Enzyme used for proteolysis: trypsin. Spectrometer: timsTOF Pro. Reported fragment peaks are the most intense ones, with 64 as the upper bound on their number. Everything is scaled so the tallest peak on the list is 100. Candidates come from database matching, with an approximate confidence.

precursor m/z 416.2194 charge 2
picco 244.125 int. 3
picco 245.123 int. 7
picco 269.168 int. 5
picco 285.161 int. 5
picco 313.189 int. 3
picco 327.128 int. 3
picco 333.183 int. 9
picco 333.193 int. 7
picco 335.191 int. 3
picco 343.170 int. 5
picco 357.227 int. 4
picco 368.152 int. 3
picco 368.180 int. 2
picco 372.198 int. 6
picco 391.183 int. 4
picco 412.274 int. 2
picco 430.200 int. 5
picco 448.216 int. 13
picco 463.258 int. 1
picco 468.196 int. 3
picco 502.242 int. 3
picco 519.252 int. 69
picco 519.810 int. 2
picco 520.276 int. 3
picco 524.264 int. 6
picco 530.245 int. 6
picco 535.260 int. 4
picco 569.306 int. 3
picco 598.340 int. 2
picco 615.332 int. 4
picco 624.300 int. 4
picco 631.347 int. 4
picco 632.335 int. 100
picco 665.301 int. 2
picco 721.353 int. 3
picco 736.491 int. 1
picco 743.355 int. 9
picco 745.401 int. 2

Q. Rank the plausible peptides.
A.
* AQLADASR	99%

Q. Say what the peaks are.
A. 245.123 [y2-17], 313.189 [b3], 333.183 [y3], 430.200 [y4-18], 448.216 [y4], 519.252 [y5], 632.335 [y6]

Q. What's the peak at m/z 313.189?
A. m/z 313.189 is due to b3, that is, the first 3 residues (AQL), charge 1+.

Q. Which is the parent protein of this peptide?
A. Protein involved in gliding motility SprD (SAMN05444388_108159, A0A1M5RII7), residues 1324 to 1331.